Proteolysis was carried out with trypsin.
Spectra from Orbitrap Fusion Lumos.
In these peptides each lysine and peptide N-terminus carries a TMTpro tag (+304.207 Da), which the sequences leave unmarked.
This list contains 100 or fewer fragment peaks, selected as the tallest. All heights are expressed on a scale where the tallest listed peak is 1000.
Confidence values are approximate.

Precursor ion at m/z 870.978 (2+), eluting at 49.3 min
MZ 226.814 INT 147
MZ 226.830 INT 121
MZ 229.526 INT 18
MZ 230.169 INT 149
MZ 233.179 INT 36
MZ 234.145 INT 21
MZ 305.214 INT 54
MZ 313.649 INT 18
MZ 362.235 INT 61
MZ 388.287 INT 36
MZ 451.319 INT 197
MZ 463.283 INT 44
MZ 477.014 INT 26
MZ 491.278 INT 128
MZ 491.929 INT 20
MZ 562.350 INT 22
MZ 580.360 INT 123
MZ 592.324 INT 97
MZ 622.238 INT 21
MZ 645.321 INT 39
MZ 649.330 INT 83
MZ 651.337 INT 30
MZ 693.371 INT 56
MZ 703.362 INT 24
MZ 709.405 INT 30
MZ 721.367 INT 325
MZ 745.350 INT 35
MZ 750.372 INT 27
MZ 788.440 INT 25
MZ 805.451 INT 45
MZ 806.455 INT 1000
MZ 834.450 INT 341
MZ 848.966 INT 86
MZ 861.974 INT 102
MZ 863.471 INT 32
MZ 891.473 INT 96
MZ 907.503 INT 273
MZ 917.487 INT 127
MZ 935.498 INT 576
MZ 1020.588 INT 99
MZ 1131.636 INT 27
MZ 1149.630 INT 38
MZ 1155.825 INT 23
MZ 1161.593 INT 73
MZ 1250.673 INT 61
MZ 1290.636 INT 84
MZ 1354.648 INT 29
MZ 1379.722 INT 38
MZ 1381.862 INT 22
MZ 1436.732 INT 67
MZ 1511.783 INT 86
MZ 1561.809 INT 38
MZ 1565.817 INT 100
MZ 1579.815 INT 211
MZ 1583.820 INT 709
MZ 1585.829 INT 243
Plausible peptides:
* GETQ(deam)LTPEEK - 99%
Formula: C63[13C]14H127N13[15N]4O27; Calculated mass: 1739.9438 Da; Share of listed intensity explained: 60%; Cleavages seen: 9 of 9; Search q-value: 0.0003; Precursor neutral mass: 1739.941 Da; Residues whose order the peaks leave open: none
Ions assigned:
305.214  whole tag
362.235  b(1)
451.319  y(1)
463.283  a(2)
491.278  b(2)
562.350  y(2)-H2O
580.360  y(2)
592.324  b(3)
693.371  a(4)
703.362  b(4)-H2O
709.405  y(3)
721.367  b(4)
788.440  y(4)-H2O
806.455  y(4)
834.450  b(5)
861.974  prec-H2O²⁺
907.503  y(5)
917.487  b(6)-H2O
935.498  b(6)
1020.588  y(6)
1149.630  y(7)
1161.593  b(8)
1250.673  y(8)
1290.636  b(9)
1379.722  y(9)